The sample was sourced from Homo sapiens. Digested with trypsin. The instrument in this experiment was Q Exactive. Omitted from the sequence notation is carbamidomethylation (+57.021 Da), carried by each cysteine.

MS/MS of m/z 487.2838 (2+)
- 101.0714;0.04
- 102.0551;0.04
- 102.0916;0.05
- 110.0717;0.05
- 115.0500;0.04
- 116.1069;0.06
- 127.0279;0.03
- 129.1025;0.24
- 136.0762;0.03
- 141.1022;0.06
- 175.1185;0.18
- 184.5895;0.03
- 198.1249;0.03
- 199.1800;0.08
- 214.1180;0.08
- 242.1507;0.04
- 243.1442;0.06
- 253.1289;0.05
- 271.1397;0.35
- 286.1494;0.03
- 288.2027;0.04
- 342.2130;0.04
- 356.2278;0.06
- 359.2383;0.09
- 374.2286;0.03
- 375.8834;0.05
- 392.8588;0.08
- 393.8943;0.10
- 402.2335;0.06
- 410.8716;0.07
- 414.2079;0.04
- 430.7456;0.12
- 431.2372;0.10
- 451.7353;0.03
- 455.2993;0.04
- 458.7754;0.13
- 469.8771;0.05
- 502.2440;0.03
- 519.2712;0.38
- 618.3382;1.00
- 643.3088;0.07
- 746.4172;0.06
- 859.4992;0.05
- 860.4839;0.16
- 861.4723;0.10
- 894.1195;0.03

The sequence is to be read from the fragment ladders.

Charge 2+ and m/z 487.2838 put the neutral mass of the precursor at 972.553 Da.

With water plus a proton (19.018) as the starting point, the y ladder from the C-terminus reads:
y1 175.1185: +156.1007 = R
y2 288.2027: +113.0842 = L/I
y3 359.2383: +71.0356 = A
y4 519.2712: +160.0329 = C(+57.02)
y5 618.3382: +99.0670 = V
y 860.4839: +242.1457 = possibly E + L/I, or K + N
MH+ - last y ion: 113.08 = L/I

b-ion ladder, read starting at the N-terminus, from a single proton (1.007):
b 356.2278: +355.2205 = a gap (residues unknown)
b 455.2993: +99.0715 = V

Result: L[gap 242.1457]VCALR, incomplete where a mass is shown. Leu and Ile weigh the same, so both are written L.

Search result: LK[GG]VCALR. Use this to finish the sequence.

K[GG] accounts for the 242.1457 gap (calc. 242.138).
Total: 972.554 Da calculated, 972.553 Da from the precursor.

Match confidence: confident
Matched peaks: 175.1185: y1+, 288.2027: y2+, 359.2383: y3+, 519.2712: y4+, 618.3382: y5+, 860.4839: y6+, 430.7456: y6++, 356.2278: b2+, 455.2993: b3+, 342.2130: y3-NH3+, 502.2440: y4-NH3+